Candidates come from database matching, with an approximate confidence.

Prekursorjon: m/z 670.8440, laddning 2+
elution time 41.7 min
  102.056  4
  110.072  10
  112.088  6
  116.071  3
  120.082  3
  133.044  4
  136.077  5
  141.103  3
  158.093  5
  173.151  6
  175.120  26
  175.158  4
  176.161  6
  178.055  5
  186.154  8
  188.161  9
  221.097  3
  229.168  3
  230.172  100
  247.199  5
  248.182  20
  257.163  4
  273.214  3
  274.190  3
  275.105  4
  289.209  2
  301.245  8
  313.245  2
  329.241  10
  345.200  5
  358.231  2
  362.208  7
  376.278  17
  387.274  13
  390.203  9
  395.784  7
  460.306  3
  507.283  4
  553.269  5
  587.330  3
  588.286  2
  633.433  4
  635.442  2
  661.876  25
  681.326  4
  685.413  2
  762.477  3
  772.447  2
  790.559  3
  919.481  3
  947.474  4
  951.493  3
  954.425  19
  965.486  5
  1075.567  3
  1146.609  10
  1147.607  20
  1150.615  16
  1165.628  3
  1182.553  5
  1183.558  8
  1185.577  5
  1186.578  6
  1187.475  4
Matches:
* [+229.1629]-C[+57.0215]YQGTDIVR (firm)
Modifications: a TMT 6/10/11-plex tag on the N-terminus and carbamidomethylation on C1
Precursor mass error: -1.7 ppm
Cleavages seen: 6 of 8
Precursor neutral mass: 1339.673 Da
Peak annotations:
175.120  y1
274.190  y2
387.274  y3
951.493  y8
390.203  b1
553.269  b2
681.326  b3
954.425  b6
158.093  y1-NH3
257.163  y2-NH3
362.208  a1
112.088  imm R-NH3
133.044  imm C(cam)
136.077  imm Y
230.172  cleaved tag

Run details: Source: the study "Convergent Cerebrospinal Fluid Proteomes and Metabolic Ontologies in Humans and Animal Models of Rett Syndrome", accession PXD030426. Species in the dataset: Homo sapiens and Rattus norvegicus. The protein sample was treated with trypsin for digestion. Run on Orbitrap Fusion Lumos, fragmented with HCD.